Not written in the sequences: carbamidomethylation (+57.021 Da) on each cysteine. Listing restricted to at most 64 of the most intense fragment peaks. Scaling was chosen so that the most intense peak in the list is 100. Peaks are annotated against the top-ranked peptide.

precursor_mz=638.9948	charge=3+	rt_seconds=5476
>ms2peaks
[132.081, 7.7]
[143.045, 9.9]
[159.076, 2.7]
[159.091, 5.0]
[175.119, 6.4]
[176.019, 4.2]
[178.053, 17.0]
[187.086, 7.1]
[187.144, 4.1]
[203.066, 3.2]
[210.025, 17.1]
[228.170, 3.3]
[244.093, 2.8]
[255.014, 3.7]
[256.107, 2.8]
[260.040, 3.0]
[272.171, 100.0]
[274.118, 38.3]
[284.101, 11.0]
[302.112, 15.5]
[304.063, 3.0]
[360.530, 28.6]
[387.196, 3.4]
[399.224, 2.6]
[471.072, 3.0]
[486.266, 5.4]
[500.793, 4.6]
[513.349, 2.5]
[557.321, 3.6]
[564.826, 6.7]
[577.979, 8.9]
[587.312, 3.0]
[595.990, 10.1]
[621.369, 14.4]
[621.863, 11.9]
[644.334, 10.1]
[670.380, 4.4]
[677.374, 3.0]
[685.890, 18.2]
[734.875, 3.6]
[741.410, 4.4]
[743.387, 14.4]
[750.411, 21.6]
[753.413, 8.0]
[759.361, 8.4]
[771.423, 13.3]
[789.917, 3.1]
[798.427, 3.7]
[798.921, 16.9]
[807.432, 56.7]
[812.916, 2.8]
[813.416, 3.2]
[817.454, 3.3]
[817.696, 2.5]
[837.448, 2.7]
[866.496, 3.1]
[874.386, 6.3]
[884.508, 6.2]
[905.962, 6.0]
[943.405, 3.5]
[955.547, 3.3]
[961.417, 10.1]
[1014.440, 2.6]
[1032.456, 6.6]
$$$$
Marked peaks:
513.349	y4
500.793	y8^2
564.826	y9^2
621.369	y10^2
685.890	y11^2
750.411	y12^2
807.432	y13^2
302.112	b2
677.374	y11-NH3^2
741.410	y12-H2O^2
798.427	y13-H2O^2
798.921	y13-NH3^2
284.101	b2-H2O
274.118	a2
387.196	int. TRE
159.091	Imm-W
Likeliest peptide: DWNEELQTTRELPRK (confidence 0.99)
Calculated monoisotopic mass: 1913.9595 Da; Precursor error: +1.6 ppm; Explained intensity: 36%; Cleavages seen: 7 of 14; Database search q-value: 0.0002; Order taken from the database: D1-W2, T8-E11, L12-K15

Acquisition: The study's record names Homo sapiens and Mus musculus. The digesting enzyme was trypsin. For these measurements the instrument was Q Exactive.